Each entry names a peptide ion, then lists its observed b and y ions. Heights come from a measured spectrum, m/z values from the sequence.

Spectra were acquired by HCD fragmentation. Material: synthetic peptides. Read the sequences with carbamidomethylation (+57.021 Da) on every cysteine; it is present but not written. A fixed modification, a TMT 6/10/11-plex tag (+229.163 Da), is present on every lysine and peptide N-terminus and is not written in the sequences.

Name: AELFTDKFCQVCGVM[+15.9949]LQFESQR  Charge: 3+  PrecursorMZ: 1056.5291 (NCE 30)
BEGIN PEAKS
175.119 ... 48 = y1
301.207 ... 24 = b1
390.210 ... 48 = y3
430.250 ... 48 = b2
543.334 ... 24 = b3
632.371 ... 24 = b7²⁺
666.321 ... 24 = y5
690.402 ... 24 = b4
705.905 ... 24 = b8²⁺
785.921 ... 48 = b9²⁺
794.379 ... 24 = y6
849.950 ... 95 = b10²⁺
899.484 ... 119 = b11²⁺
906.477 ... 143 = b6
907.463 ... 48 = y7
979.499 ... 48 = b12²⁺
1008.010 ... 48 = b13²⁺
1054.499 ... 24 = y8
1057.544 ... 1000 = b14²⁺
1131.062 ... 24 = b15²⁺
1131.555 ... 95 = y16²⁺
1210.589 ... 24 = y10
1370.619 ... 48 = y11
END PEAKS

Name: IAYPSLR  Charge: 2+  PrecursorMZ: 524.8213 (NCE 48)
BEGIN PEAKS
175.119 ... 910 = y1
288.203 ... 100 = y2
343.254 ... 550 = b1
375.235 ... 20 = y3
414.291 ... 1000 = b2
472.288 ... 190 = y4
577.355 ... 540 = b3
635.351 ... 50 = y5
674.407 ... 20 = b4
706.388 ... 110 = y6
761.440 ... 50 = b5
END PEAKS

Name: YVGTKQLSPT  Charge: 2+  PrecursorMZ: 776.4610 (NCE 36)
BEGIN PEAKS
217.118 ... 310 = y2
304.150 ... 60 = y3
393.234 ... 490 = b1
492.302 ... 260 = b2
504.318 ... 270 = b5²⁺
549.323 ... 60 = b3
568.347 ... 950 = b6²⁺
624.889 ... 650 = b7²⁺
650.371 ... 90 = b4
668.405 ... 1000 = b8²⁺
716.932 ... 40 = b9²⁺
902.551 ... 50 = y6
1007.629 ... 30 = b5
1060.620 ... 110 = y8
1135.688 ... 70 = b6
1159.688 ... 120 = y9
1248.772 ... 50 = b7
1335.804 ... 50 = b8
END PEAKS

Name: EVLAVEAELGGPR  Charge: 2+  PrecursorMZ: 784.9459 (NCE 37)
BEGIN PEAKS
175.119 ... 80 = y1
272.172 ... 80 = y2
329.193 ... 60 = y3
359.213 ... 1000 = b1
386.215 ... 110 = y4
458.281 ... 720 = b2
499.299 ... 500 = y5
571.365 ... 550 = b3
628.341 ... 50 = y6
642.402 ... 660 = b4
699.378 ... 410 = y7
741.471 ... 400 = b5
828.421 ... 240 = y8
870.513 ... 370 = b6
927.489 ... 300 = y9
941.551 ... 220 = b7
998.527 ... 560 = y10
1070.593 ... 330 = b8
1111.611 ... 540 = y11
1183.677 ... 70 = b9
1210.679 ... 450 = y12
1240.699 ... 60 = b10
1297.720 ... 40 = b11
END PEAKS

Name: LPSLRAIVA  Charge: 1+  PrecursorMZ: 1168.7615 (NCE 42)
BEGIN PEAKS
343.254 ... 1000 = b1
440.307 ... 110 = b2
527.339 ... 230 = b3
529.346 ... 30 = y5
640.423 ... 100 = b4
642.430 ... 50 = y6
796.524 ... 110 = b5
826.515 ... 80 = y8
867.561 ... 30 = b6
980.645 ... 20 = b7
END PEAKS

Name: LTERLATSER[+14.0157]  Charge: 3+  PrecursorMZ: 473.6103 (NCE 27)
BEGIN PEAKS
189.135 ... 940 = y1
289.151 ... 40 = y5²⁺
343.254 ... 130 = b1
365.226 ... 730 = b4²⁺
405.209 ... 150 = y3
423.743 ... 600 = y7²⁺
444.302 ... 160 = b2
457.287 ... 70 = b6²⁺
506.257 ... 510 = y4
507.811 ... 60 = b7²⁺
538.788 ... 130 = y9²⁺
551.327 ... 100 = b8²⁺
573.345 ... 430 = b3
577.294 ... 460 = y5
615.848 ... 1000 = b9²⁺
690.378 ... 390 = y6
END PEAKS

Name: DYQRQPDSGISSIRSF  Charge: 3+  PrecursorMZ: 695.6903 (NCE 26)
BEGIN PEAKS
396.714 ... 20 = b4²⁺
460.743 ... 10 = b5²⁺
566.783 ... 80 = b7²⁺
647.325 ... 10 = y12²⁺
696.367 ... 1000 = y6
870.937 ... 10 = y15²⁺
953.505 ... 20 = y9
END PEAKS

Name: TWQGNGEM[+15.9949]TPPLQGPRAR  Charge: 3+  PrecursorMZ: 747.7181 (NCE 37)
BEGIN PEAKS
175.119 ... 216 = y1
246.156 ... 59 = y2
250.159 ... 20 = y4²⁺
278.669 ... 59 = y5²⁺
331.218 ... 216 = b1
342.699 ... 39 = y6²⁺
447.767 ... 137 = y8²⁺
496.293 ... 1000 = y9²⁺
499.310 ... 39 = y4
517.297 ... 177 = b2
546.817 ... 98 = y10²⁺
556.331 ... 59 = y5
620.335 ... 39 = y11²⁺
645.356 ... 255 = b3
684.390 ... 59 = y6
702.377 ... 98 = b4
797.474 ... 20 = y7
798.899 ... 20 = y15²⁺
816.420 ... 137 = b5
873.442 ... 118 = b6
894.527 ... 118 = y8
991.580 ... 177 = y9
1002.484 ... 314 = b7
1034.018 ... 20 = b17²⁺
1149.520 ... 20 = b8
1250.567 ... 39 = b9
END PEAKS

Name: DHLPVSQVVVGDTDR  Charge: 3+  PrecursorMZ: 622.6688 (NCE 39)
BEGIN PEAKS
175.119 ... 290 = y1
241.632 ... 40 = b2²⁺
290.146 ... 20 = y2
298.174 ... 220 = b3²⁺
345.197 ... 160 = b1
346.700 ... 240 = b4²⁺
391.194 ... 350 = y3
396.234 ... 310 = b5²⁺
439.750 ... 100 = b6²⁺
482.256 ... 760 = b2
503.780 ... 220 = b7²⁺
506.221 ... 40 = y4
553.314 ... 80 = b8²⁺
563.242 ... 300 = y5
595.340 ... 1000 = b3
662.310 ... 390 = y6
692.393 ... 40 = b4
761.379 ... 410 = y7
791.461 ... 60 = b5
860.447 ... 220 = y8
878.493 ... 30 = b6
988.506 ... 50 = y9
1006.552 ... 30 = b7
1075.538 ... 120 = y10
1105.620 ... 10 = b8
1174.606 ... 20 = y11
1271.659 ... 10 = y12
END PEAKS